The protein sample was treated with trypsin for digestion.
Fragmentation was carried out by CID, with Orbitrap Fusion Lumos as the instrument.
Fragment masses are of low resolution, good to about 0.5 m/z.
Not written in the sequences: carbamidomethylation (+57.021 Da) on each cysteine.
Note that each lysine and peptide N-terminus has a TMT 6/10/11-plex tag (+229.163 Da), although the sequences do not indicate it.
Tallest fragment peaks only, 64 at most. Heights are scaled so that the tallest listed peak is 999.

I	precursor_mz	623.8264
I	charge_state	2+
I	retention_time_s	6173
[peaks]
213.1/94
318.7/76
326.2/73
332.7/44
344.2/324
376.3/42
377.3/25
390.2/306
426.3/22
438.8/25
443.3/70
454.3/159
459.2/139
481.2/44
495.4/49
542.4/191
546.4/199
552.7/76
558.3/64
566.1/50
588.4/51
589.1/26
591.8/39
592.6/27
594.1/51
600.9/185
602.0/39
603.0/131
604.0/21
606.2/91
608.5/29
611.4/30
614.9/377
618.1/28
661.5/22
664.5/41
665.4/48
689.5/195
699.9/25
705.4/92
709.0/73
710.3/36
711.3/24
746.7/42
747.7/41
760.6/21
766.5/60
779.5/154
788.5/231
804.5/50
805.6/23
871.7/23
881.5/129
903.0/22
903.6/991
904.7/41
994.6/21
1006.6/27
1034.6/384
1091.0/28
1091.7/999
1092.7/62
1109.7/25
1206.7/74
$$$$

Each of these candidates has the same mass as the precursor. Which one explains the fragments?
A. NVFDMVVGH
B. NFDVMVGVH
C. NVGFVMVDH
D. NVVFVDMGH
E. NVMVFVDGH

D, sequence NVVFVDMGH. Matched fragment ions of the b and y series: 9 for A, 6 for B, 7 for C, 13 for D and 7 for E.

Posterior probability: 99%
Peak identities:
- b8, 1091.7
- b6 or y8, 903.6
- b7, 1034.6
- precursor-H2O²⁺, 614.9
- y3, 344.2
- b5, 788.5
- b4, 689.5
- b3, 542.4
- y4, 459.2
- y2, 213.1
- y6, 705.4
- y3-H2O, 326.2
- b2, 443.3
- y5, 558.3
- b8 13C, 1092.7
- y7, 804.5
- a7, 1006.6
- y7 13C, 805.6
- b2-NH3, 426.3
- a4, 661.5